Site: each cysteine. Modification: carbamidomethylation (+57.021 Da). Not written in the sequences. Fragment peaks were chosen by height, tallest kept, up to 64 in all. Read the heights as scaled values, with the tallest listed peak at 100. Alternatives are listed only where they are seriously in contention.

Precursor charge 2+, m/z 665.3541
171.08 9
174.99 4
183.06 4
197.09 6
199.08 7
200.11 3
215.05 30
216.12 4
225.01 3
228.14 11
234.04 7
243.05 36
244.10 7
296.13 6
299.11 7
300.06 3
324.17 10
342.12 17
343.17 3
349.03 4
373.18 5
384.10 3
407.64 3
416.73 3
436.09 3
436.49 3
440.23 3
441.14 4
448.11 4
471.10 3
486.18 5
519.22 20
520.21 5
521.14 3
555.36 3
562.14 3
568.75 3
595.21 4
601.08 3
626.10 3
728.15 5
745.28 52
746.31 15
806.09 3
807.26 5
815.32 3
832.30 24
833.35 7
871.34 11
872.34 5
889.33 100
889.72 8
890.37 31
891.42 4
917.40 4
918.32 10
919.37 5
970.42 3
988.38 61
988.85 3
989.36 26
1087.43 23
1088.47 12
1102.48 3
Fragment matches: 174.99: y1, 215.05: a2, 225.01: b2-H2O, 243.05: b2, 324.17: b3-H2O, 342.12: b3, 373.18: y7 2+, 416.73: y8 2+, 441.14: b4, 519.22: y5, 520.21: y5 M+1, 745.28: y7, 746.31: y7 M+1, 815.32: y8-NH3, 832.30: y8, 833.35: y8 M+1, 871.34: y9-H2O, 889.33: y9, 970.42: y10-H2O, 988.38: y10, 1087.43: y11, 1088.47: y11 M+1
Sequence: EIVVGSPESGLSR (0.99)
PTMs: none
Molecular formula: C56H96N16O21
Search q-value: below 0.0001
Observed mass: 1328.694 Da

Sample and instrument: The sample originates from Trichodesmium erythraeum IMS101. Experimental condition: strain: IMS101. Proteolytic enzyme: trypsin. Instrument used: Orbitrap Fusion. Expect fragment mass errors of up to 0.5 m/z.